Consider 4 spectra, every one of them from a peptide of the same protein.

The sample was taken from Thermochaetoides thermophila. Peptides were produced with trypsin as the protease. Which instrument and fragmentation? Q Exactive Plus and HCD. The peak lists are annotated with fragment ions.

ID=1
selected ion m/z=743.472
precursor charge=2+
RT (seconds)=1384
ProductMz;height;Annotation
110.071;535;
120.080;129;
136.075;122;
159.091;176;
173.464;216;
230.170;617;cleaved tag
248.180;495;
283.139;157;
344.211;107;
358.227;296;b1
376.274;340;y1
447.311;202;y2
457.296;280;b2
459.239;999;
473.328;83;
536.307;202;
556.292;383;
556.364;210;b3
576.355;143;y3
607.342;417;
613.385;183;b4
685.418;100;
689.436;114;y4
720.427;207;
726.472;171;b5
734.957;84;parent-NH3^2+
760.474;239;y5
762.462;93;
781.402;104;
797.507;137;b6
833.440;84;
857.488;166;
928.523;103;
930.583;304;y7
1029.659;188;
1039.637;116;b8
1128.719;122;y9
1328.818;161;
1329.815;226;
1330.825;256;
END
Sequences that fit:
#1 (+229.16)-QVVGIAIEAK(+229.16) 99%

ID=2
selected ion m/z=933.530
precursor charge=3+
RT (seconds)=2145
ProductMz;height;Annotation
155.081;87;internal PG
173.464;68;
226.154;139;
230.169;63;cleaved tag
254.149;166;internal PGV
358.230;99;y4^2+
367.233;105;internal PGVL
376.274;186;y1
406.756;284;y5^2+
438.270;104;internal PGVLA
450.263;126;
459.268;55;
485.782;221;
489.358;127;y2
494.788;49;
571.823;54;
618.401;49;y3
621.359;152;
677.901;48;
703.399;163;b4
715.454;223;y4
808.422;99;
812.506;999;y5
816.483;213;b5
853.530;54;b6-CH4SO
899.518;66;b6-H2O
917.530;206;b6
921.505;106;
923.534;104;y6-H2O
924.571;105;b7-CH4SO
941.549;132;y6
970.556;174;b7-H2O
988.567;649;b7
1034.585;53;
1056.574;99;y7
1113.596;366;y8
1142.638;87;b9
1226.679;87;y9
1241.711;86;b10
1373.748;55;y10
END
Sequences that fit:
#1 (+229.16)-M(+15.99)LNVITAPGVLAFLGDEPPELK(+229.16) 99%

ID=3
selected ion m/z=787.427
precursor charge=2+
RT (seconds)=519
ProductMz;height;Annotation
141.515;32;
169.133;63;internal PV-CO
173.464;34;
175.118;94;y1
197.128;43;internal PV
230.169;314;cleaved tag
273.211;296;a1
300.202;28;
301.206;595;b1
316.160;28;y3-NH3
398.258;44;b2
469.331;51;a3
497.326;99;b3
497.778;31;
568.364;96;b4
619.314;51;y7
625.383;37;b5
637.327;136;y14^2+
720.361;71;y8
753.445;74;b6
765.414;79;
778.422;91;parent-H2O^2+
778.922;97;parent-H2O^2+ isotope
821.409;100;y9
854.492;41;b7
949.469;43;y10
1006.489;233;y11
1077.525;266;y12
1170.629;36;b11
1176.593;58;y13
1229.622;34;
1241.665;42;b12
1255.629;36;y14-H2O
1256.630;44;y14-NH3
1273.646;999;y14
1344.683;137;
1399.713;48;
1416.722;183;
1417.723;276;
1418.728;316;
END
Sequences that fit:
#1 (+229.16)-APVAGQTTGSAASAR 99%

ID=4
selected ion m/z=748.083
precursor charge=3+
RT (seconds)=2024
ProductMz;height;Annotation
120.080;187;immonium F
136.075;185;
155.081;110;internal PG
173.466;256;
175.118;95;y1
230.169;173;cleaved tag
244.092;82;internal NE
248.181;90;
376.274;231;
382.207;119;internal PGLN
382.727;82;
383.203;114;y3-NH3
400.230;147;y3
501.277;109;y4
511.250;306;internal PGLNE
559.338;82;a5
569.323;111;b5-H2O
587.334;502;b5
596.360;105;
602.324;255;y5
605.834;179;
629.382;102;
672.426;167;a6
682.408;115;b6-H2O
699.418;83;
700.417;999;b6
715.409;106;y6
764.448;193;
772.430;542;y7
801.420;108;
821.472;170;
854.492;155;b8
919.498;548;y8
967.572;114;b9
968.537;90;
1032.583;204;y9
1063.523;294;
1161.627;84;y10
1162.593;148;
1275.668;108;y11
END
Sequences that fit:
#1 (+229.16)-GAAGTIPGLNELFGITTPQR 99%

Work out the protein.
26S proteasome regulatory subunit RPN2 (CTHT_0018170, G0S2R3, Chaetomium thermophilum).